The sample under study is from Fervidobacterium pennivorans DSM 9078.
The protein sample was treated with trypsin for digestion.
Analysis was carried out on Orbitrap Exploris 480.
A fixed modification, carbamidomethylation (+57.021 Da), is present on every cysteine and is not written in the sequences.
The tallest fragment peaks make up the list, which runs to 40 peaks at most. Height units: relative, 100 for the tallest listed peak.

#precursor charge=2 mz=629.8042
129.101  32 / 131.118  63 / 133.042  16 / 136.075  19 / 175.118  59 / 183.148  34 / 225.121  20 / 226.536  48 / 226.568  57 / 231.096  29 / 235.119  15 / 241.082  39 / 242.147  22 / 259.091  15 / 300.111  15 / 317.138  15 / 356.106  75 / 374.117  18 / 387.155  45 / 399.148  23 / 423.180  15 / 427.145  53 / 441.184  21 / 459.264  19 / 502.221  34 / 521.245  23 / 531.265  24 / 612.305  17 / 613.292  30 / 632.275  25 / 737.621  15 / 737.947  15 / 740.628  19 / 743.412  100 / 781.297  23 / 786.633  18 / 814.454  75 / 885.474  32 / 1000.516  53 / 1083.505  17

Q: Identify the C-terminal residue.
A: R (arginine).

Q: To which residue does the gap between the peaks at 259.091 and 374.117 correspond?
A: Taking the difference yields 115.026, in agreement with aspartate (D), residue mass 115.027.

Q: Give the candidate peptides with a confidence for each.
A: EEDAALGNGGLGR
ID confidence: 99%

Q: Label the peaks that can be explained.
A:
175.118 y1 +R
459.264 y5
743.412 y8 +LGN
814.454 y9 +A
885.474 y10 +A
1000.516 y11 +D
259.091 b2 +EE
374.117 b3 +D
613.292 y7-17
241.082 b2-18
356.106 b3-18
427.145 b4-18
231.096 a2
242.147 internal ALG

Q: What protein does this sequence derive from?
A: Alpha-1,4 glucan phosphorylase (Ferpe_1806, H9UEB6), residues 117 to 129.

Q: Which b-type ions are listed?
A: b2 and b3.

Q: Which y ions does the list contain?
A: y1, y5, y8, y9, y10 and y11.

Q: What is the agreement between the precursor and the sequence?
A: theoretical_mz=629.8047; error=-0.9 ppm.